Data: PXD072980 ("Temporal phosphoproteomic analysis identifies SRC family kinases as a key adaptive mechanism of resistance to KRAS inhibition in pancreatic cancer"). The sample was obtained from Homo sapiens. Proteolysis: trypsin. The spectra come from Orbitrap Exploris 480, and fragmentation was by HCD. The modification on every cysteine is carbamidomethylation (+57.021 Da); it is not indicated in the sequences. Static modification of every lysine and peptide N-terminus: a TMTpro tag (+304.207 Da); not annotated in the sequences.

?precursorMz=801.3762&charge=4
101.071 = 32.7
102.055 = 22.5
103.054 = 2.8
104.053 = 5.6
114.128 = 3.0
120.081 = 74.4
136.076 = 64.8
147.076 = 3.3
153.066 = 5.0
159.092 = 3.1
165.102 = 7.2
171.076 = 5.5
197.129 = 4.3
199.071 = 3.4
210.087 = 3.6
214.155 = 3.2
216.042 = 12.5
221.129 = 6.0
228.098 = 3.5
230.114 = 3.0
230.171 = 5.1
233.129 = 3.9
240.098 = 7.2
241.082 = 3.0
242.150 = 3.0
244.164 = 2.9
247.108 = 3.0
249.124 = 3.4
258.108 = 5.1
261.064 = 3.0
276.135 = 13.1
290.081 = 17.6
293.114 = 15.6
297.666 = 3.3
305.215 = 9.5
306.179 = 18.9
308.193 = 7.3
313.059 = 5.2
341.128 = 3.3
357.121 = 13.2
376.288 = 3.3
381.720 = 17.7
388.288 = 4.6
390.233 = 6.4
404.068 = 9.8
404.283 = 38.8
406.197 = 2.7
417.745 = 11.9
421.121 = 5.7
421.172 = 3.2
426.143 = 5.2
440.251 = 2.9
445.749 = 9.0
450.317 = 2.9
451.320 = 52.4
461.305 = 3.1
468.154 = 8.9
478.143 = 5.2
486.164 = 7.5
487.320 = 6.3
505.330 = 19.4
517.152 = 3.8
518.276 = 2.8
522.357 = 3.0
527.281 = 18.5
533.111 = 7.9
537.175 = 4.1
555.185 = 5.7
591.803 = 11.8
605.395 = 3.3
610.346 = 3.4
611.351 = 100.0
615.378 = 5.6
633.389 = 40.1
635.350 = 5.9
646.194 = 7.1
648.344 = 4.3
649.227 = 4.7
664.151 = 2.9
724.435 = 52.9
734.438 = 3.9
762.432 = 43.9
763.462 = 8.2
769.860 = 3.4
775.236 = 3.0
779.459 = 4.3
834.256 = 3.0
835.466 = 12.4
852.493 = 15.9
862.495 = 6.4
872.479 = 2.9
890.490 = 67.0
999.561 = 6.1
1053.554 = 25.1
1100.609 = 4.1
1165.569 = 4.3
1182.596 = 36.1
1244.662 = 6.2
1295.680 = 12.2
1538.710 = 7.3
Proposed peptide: VTQEQYELY[Phospho]CEMGSTFQLCK
Certainty: secure
Calculated monoisotopic mass: 3201.4719 Da; Error: +1.2 ppm; Intensity explained: 81%; Bond coverage: 16 of 19; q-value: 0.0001; Residues the ladder does not order: C10-M12, G13-S14
Assigned peaks: y2 (611.351), immonium F (120.081), b5 (890.490), immonium Y (136.076), y3 (724.435), y1 (451.320), b4 (762.432), b3 (633.389), b1 (404.283), b7 (1182.596), immonium Q (101.071), b6 (1053.554), immonium E (102.055), b2 (505.330), y2^2+ (306.179), CE internal (290.081), y4 (852.493), YE internal (293.114), LY[Phospho] internal (357.121), FQ internal (276.135), immonium Y(ph) (216.042), y4-NH3 (835.466), b8 (1295.680), Y[Phospho]C internal (404.068), whole tag (305.215), ELY[Phospho]-H2O internal (468.154), Y[Phospho]CE internal (533.111), ELY[Phospho] internal (486.164), b9 (1538.710), QE-H2O internal (240.098), ELY[Phospho]C internal (646.194), a5 (862.495), b2-H2O (487.320), y8 (1244.662), y5 (999.561), TF-CO internal (221.129), CEM internal (421.121), b3-H2O (615.378), immonium M (104.053), CEMG internal (478.143), QE internal (258.108), YELY[Phospho] internal (649.227), b7-NH3 (1165.569), y6 (1100.609), a4 (734.438), LY[Phospho]C internal (517.152), TF internal (249.124), y2-NH3^2+ (297.666), a1 (376.288), a3 (605.395), EQY internal (421.172), QL-CO internal (214.155), TQ internal (230.114), QL internal (242.150), b5-H2O (872.479), Y[Phospho]CEM internal (664.151), YEL internal (406.197)